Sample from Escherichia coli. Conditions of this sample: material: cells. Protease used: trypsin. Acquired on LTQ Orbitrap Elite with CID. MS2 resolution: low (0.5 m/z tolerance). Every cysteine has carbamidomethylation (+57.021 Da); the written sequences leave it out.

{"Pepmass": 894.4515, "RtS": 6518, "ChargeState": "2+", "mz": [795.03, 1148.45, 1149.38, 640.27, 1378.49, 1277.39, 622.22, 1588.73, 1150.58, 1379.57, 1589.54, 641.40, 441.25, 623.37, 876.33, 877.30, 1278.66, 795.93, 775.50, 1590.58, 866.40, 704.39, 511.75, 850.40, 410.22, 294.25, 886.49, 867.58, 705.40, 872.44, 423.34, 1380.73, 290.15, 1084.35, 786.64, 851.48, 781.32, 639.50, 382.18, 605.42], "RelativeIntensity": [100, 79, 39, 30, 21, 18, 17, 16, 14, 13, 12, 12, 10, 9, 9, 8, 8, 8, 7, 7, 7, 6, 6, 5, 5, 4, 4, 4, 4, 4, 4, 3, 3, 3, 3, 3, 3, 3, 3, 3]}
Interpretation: AQPITEPEFASDIVDR [0.99]
Formula: C78H122N20O28; Theoretical neutral mass: 1786.8737 Da; Mass error: +8.2 ppm; Intensity explained: 77%; Bonds covered: 8 of 15; Neutral mass: 1786.888 Da; Termini: one end was not made by the enzyme; Order not fixed by the main ion series: A1-Q2, P3-I4, P7-E8, S11-V14, D15-R16
Matched peaks: 290.15: y_2+; 382.18: a_4+; 410.22: b_4+; 622.22: b_6-H2O+; 639.50: y_11++; 640.27: b_6+; 641.40: b_6+ 13C; 704.39: y_6+; 775.50: y_7+; 795.03: y_14++; 866.40: b_8+; 867.58: b_8+ 13C; 1084.35: b_10+; 1148.45: y_10+; 1149.38: y_10+ 13C; 1277.39: y_11+; 1378.49: y_12+; 1379.57: y_12+ 13C; 1588.73: y_14+; 1589.54: y_14+ 13C